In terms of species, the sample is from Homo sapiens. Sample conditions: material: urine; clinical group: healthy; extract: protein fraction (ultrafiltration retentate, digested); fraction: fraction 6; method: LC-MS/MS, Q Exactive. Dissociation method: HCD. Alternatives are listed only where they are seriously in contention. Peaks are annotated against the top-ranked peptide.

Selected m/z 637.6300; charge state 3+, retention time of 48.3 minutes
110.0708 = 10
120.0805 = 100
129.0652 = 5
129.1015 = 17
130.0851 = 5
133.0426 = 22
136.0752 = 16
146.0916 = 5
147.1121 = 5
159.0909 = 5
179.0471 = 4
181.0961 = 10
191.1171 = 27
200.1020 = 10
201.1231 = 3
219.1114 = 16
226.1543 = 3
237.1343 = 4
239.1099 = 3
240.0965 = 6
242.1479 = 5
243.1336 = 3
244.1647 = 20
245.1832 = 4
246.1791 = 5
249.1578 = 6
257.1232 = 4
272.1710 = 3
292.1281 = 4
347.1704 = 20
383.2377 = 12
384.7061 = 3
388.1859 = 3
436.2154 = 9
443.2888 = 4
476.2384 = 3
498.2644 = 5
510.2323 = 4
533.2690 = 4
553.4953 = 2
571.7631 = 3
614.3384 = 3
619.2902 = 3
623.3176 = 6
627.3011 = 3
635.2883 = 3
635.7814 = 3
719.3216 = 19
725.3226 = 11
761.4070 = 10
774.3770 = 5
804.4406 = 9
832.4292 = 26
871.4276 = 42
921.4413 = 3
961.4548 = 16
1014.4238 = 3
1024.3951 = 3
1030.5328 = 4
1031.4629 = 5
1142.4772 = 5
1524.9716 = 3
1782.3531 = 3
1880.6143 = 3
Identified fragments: y1 (147.1121) | y2 (246.1791) | y3 (383.2377) | y4 (498.2644) | y5 (627.3011) | y6 (774.3770) | y7 (871.4276) | y7++ (436.2154) | y8 (1031.4629) | b2 (219.1114) | b3 (347.1704) | b4 (510.2323) | b5 (623.3176) | y1-H2O (129.1015) | y1-NH3 (130.0851) | y8-NH3 (1014.4238) | y9-NH3 (1142.4772) | y10-H2O++ (635.7814) | a2 (191.1171) | internal-AQ (200.1020) | internal-HV (237.1343) | internal-LQ(deam) (243.1336) | internal-QY (292.1281) | internal-PFEDHV (725.3226) | immonium H (110.0708) | immonium F (120.0805) | immonium C(cam) (133.0426) | immonium Y (136.0752)
Possible peptides:
1) FAQYLQ(deam)QC(cam)PFEDHVK: 0.65
2) FAQYLQQ(deam)C(cam)PFEDHVK: 0.30
From protein: Albumin (ALB, P02768)